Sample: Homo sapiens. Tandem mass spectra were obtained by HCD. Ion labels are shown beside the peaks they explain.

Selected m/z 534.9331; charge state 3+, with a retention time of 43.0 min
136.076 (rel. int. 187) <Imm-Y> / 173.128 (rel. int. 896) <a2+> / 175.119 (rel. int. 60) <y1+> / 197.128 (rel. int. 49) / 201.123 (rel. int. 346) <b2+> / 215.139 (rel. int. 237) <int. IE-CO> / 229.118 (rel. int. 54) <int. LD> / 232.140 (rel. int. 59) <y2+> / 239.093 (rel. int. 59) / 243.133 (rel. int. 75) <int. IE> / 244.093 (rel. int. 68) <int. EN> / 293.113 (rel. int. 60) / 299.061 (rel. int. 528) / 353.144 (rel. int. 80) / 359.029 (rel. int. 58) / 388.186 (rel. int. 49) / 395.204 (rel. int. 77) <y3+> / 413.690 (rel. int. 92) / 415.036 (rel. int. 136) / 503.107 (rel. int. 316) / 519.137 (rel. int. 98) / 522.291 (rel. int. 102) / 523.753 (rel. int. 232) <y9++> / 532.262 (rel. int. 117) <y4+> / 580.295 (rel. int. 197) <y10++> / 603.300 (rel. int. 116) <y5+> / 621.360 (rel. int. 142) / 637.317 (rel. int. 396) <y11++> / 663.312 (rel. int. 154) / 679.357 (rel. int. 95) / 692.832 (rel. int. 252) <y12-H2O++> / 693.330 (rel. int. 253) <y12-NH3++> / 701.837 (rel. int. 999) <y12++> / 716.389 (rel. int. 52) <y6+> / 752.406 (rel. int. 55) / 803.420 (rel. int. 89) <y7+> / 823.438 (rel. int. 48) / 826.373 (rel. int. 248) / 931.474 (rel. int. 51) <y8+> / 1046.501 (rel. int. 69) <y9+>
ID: SIENLDQSLAHYGR (prob. 0.99)
Mods: none; Precursor error: -1.4 ppm; Explained intensity: 67%; Backbone bonds with an ion: 12 of 13; Residues whose order the peaks leave open: S1-I2